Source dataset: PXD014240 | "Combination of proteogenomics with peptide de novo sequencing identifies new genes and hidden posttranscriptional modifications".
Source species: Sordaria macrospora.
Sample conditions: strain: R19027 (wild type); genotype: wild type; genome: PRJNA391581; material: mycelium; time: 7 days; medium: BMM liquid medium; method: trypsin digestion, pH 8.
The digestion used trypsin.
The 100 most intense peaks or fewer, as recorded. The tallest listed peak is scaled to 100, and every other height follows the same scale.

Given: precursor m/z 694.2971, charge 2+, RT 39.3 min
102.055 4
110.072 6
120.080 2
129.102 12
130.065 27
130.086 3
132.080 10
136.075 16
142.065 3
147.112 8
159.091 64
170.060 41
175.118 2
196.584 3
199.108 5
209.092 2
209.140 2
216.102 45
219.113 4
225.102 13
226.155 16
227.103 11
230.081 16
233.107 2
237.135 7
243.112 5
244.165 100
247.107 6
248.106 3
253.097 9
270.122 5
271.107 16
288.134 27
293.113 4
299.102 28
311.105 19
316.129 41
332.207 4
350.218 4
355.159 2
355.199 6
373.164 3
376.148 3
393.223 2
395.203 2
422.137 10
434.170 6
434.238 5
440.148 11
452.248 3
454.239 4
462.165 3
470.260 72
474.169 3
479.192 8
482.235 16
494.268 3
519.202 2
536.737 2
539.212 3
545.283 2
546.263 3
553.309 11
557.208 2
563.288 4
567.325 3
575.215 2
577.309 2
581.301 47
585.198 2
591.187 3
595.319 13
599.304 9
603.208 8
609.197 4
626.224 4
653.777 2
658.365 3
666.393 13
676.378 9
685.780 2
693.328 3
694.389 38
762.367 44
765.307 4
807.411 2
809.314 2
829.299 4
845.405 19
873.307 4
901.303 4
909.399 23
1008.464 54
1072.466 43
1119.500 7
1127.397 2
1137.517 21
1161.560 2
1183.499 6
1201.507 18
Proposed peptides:
- WEYM(ox)YEPEPK, probability 99%
Modifications: oxidation on M4
Molecular formula: C65H86N12O20S
Error: -0.4 ppm
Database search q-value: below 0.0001
Protein match: coproporphyrinogen oxidase (SMACR_02306, A0A8S8ZYG4)
Location: 383-392
Organism: Sordaria macrospora
Observed mass: 1386.580 Da
Explained peaks: 102.055 [imm E] | 129.102 [y1-H2O] | 130.086 [y1-NH3] | 136.075 [imm Y] | 147.112 [y1] | 159.091 [imm W] | 199.108 [int(EP-CO)] | 209.092 [int(EP-H2O)] | 226.155 [y2-H2O] | 227.103 [int(EP)] | 244.165 [y2] | 288.134 [a2] | 293.113 [int(EY)] | 311.105 [int(YM(ox))] | 316.129 [b2] | 355.199 [y3-H2O] | 422.137 [int(EYM(ox)-H2O)] | 440.148 [int(EYM(ox))] | 452.248 [y4-H2O] | 470.260 [y4] | 474.169 [int(YM(ox)Y)] | 479.192 [b3] | 536.737 [y8++] | 599.304 [y5] | 603.208 [int(EYM(ox)Y)] | 626.224 [b4] | 685.780 [prec-NH3++] | 762.367 [y6] | 845.405 [y7-CH4SO] | 909.399 [y7] | 1008.464 [y8-CH4SO] | 1072.466 [y8] | 1183.499 [y9-H2O] | 1201.507 [y9]